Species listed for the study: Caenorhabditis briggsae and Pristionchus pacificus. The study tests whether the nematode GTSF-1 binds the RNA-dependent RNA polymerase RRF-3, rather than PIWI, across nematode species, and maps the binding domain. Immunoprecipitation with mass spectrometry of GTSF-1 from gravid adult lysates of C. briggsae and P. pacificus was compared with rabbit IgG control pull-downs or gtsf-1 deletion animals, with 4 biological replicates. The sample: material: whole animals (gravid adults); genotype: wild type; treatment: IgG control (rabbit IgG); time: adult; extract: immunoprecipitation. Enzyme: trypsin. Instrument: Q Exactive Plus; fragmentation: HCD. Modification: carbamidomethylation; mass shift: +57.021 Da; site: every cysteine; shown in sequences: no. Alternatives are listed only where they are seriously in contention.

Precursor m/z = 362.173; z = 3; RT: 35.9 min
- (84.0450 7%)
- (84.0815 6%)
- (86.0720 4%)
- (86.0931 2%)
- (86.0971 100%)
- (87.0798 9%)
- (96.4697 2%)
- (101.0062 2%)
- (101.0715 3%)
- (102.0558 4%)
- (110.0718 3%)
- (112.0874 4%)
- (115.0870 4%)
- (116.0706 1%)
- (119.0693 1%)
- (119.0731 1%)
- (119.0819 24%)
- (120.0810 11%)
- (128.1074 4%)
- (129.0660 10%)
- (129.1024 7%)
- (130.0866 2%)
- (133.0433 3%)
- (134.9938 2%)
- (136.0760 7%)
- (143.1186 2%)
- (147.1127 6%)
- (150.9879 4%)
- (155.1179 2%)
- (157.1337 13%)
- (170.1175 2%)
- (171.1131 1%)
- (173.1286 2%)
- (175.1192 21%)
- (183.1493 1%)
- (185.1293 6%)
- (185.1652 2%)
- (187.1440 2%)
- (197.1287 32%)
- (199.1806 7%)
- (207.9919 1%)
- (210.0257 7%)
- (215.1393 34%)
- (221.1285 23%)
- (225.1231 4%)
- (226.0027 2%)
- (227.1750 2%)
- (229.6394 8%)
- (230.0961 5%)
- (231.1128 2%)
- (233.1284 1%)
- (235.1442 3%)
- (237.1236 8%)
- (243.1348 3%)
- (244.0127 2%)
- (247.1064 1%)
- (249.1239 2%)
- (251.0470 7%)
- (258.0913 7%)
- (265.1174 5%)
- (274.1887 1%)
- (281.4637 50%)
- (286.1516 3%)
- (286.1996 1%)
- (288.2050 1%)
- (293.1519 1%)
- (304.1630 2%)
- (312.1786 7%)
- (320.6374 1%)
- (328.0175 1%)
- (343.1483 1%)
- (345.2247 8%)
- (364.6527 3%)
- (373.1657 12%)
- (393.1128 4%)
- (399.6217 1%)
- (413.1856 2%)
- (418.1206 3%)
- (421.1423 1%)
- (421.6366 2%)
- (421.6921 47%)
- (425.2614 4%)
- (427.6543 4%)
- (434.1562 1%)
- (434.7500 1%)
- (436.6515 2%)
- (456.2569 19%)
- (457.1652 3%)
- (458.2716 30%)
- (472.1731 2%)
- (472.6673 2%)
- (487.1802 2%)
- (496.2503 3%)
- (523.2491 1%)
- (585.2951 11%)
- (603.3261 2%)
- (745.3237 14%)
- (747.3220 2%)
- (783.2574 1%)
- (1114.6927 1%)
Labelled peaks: 175.1192 = y1 | 312.1786 = y2 | 425.2614 = y3 | 585.2951 = y4 | 293.1519 = y4(2+) | 745.3237 = y5 | 373.1657 = y5(2+) | 421.6921 = y6(2+) | 281.4637 = y6(3+) | 243.1348 = b2 | 364.6527 = y5-17(2+) | 225.1231 = b2-18 | 102.0558 = a1 | 215.1393 = a2 | 418.1206 = int. PCC | 434.1562 = int. CCL | 84.0450 = E-18 immonium | 86.0971 = L/I immonium | 110.0718 = H immonium | 112.0874 = R-17 immonium | 133.0433 = C(cam) immonium
Likeliest peptide: EIPCCLHR
Match probability: 0.99
Modified residues: only the fixed ones; Chemical formula: C44H73N15O13S2; Intensity explained: 47%; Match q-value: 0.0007; Source protein: Peptidase (WBGene00099287, A0A2A6BVJ8); Location: 31-38